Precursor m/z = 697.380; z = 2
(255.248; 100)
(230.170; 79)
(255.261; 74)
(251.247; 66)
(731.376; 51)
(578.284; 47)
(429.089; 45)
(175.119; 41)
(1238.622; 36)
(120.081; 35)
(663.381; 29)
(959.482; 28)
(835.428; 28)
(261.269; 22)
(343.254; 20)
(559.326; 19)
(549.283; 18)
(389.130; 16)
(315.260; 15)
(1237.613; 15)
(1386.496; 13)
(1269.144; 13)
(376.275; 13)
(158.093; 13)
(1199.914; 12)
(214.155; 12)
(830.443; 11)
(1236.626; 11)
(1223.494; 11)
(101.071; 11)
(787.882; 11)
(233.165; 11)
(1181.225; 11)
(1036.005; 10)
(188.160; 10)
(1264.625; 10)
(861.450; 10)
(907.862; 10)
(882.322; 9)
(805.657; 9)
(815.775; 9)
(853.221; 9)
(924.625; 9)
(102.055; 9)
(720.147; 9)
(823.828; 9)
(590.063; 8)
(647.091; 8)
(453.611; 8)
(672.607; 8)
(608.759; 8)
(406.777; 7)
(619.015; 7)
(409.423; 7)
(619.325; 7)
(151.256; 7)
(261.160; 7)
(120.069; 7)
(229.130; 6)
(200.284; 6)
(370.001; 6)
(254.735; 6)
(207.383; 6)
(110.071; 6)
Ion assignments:
175.119  y1 +R
663.381  y5
835.428  y7 +GD
343.254  b1 +[TMT6plex]-L
559.326  b3 +TD
731.376  b5 +GD
830.443  b6 +V
959.482  b7 +E
158.093  y1-NH3
315.260  a1
389.130  internal-TDGD
102.055  imm. E
120.081  imm. F
230.170  whole tag
Proposed peptides:
#1 [TMT6plex]-LTDGDVEFLR, 99%
Mods: a TMT 6/10/11-plex tag on the N-terminus
Theoretical neutral mass: 1392.7452 Da
Cleavages seen: 6 of 9
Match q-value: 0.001
Taxon: Cyprinodon variegatus
Neutral mass: 1392.745 Da

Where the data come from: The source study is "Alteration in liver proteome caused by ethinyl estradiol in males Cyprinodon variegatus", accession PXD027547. The sample was sourced from Cyprinodon variegatus. Sample conditions: run type: fraction series; material: liver; sex: male; TMT mix: 5 ethinyl estradiol 100 ng/L pools and 5 solvent control (DMSO) pools; time: 7 days exposure. Proteins were subjected to digestion with trypsin. Data were collected on LTQ Orbitrap Elite.